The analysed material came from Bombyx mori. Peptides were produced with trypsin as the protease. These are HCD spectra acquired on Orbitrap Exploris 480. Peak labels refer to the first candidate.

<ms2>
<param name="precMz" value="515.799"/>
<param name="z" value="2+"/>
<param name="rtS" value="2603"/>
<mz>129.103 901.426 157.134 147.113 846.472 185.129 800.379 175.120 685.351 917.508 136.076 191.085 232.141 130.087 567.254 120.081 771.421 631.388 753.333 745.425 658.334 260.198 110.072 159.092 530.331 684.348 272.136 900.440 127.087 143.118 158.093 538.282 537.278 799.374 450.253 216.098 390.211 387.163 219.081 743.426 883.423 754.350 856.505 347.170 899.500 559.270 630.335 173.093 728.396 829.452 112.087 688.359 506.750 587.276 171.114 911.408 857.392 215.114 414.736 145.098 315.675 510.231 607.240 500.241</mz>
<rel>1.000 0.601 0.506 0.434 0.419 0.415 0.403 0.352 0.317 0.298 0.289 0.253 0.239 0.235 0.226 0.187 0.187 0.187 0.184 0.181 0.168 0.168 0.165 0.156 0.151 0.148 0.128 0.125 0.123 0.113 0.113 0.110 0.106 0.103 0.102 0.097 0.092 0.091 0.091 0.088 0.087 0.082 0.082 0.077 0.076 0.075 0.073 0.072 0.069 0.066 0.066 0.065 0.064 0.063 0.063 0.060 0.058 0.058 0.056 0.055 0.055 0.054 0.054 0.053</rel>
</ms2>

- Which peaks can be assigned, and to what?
  - y1-H2O, 129.103
- y1-NH3, 130.087
- y1, 147.113
- a2, 157.134
- b2, 185.129
- y2, 260.198
- NTGN internal, 387.163
- y8-H2O++, 414.736
- y9-H2O++, 450.253
- y5, 530.331
- y7-NH3, 728.396
- y7, 745.425
- y8-NH3, 829.452
- y8, 846.472
- y9-H2O, 899.500
- y9, 917.508

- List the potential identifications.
  IATNTGNVLK 0.99
Probably mixed in: KTDFFTGGR (2+, m/z 514.76): y1 175.120, y2 232.141, y4 390.211, y5 537.278, y6 684.348, y7 799.374